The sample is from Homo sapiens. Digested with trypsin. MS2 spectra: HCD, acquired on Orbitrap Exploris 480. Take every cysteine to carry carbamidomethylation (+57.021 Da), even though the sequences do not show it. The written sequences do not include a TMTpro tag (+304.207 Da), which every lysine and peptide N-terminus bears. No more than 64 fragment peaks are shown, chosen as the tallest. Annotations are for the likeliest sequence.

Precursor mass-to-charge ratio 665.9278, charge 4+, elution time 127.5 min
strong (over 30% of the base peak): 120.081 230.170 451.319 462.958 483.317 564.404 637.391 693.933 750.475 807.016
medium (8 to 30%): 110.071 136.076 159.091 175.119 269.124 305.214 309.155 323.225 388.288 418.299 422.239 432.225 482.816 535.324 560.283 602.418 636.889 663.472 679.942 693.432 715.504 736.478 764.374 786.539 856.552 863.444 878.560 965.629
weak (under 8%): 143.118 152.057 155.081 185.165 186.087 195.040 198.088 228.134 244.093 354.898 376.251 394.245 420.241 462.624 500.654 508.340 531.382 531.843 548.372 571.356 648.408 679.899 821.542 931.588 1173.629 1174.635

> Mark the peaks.
451.319 = y_1 +K, 564.404 = y_2 +L, 663.472 = y_3 +V, 821.542 = y_5 +GT, 878.560 = y_6 +G, 420.241 = b_1 +D, 965.629 = b_3 +LK, 483.317 = b_3++, 531.843 = b_4++ +P, 637.391 = b_6++ +PN, 693.933 = b_7++ +L, 750.475 = b_8++ +L, 807.016 = b_9++ +L, 856.552 = b_10++ +V, 931.588 = y_7-H2O, 186.087 = internal AGG, 228.134 = internal NL, 309.155 = internal PPN, 422.239 = internal PPNL, 535.324 = internal PPNLL, 648.408 = internal PPNLLL, 305.214 = whole tag

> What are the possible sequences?
DLKPPNLLLVAGGTVLK 0.99

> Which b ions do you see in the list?
b1, b3, b4, b6, b7, b8, b9 and b10.